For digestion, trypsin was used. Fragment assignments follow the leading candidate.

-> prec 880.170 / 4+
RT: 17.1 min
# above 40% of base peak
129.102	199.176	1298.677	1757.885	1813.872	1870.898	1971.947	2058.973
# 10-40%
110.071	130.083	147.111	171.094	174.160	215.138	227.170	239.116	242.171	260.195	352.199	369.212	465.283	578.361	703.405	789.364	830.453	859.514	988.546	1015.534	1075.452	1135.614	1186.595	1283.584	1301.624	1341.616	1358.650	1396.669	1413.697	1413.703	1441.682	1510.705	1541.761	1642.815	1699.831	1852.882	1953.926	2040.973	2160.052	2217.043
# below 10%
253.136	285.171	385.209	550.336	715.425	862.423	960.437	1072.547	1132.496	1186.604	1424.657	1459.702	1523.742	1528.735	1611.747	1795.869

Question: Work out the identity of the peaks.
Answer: H immonium at 110.071; y1-H2O at 129.102; y1 at 147.111; int. IT at 215.138; int. TH at 239.116; y2 at 260.195; y7²⁺ at 352.199; b4 at 465.283; b5 at 578.361; y7 at 703.405; b6 at 715.425; b7 at 830.453; y9 at 988.546; b9 at 1015.534; b10 at 1072.547; y10 at 1135.614; b11 at 1186.595; y11 at 1298.677; b12 at 1301.624; b13-NH3 at 1341.616; b13 at 1358.650; y12-NH3 at 1396.669; y12 at 1413.703; b14-H2O at 1441.682; b14 at 1459.702; y13-H2O at 1523.742; y13 at 1541.761; y14 at 1642.815; y15 at 1699.831; y17-H2O at 1795.869; y17 at 1813.872; y18-H2O at 1852.882; y18 at 1870.898; y19-H2O at 1953.926; y19 at 1971.947; y20-H2O at 2040.973; y20 at 2058.973; y22 at 2217.043

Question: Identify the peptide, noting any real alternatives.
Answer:
  LITHIHDGQGNDGTSTGGGGTQDYFQ(deam)RPTSGTLK	strong, 95%